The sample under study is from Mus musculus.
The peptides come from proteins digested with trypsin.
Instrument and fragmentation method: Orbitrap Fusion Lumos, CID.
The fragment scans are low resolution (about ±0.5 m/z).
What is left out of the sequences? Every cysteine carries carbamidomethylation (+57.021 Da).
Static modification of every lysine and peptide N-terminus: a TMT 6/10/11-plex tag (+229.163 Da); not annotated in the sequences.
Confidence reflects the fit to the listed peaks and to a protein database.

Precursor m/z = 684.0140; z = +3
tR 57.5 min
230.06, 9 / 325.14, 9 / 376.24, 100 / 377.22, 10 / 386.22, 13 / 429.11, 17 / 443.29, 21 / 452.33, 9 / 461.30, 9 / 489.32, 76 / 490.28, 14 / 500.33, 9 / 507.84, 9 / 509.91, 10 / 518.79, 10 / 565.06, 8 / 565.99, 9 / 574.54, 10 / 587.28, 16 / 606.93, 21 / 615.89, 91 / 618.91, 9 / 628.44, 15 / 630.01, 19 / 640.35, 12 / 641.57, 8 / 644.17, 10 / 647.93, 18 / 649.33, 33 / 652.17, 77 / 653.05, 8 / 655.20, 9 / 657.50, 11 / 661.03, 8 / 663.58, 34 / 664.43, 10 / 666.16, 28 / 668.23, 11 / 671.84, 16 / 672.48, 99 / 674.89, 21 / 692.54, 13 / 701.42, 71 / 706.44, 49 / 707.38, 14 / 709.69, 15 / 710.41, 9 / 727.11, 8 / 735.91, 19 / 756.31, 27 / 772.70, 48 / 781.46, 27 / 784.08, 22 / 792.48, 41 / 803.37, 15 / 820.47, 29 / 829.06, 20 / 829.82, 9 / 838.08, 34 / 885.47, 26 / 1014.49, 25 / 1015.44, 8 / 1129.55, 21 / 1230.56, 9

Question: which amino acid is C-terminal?
Lysine, i.e. K.

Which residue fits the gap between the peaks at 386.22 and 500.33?
The observed gap, 114.11, agrees with the residue mass of asparagine (N), 114.04.

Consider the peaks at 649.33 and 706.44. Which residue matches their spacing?
They sit 57.11 apart, and that matches glycine (G) (residue mass 57.02).

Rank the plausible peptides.
GVNQQEEDTNGCLK
Reliability: 99%

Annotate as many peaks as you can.
y_3++ at 325.14 | y_1 at 376.24 | y_1 isotope at 377.22 | b_2 at 386.22 | y_6++ at 461.30 | y_2 at 489.32 | y_2 isotope at 490.28 | b_3 at 500.33 | b_7++ at 507.84 | y_7-H2O++ at 509.91 | y_7++ at 518.79 | b_9-H2O++ at 606.93 | b_9++ at 615.89 | b_4 at 628.44 | y_9++ at 647.93 | y_3 at 649.33 | b_11-H2O++ at 692.54 | b_11++ at 701.42 | y_4 at 706.44 | y_4 isotope at 707.38 | b_5 at 756.31 | b_12++ at 781.46 | y_5-NH3 at 803.37 | y_5 at 820.47 | b_13-H2O++ at 829.06 | b_13++ at 838.08 | b_6 at 885.47 | b_7 at 1014.49 | b_7 isotope at 1015.44 | b_8 at 1129.55 | b_9 at 1230.56

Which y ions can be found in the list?
y1, y2, y3, y4, y5, y6, y7 and y9.

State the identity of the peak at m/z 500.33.
The signal at m/z 500.33 corresponds to b_3, namely the first 3 residues (GVN), charge 1+.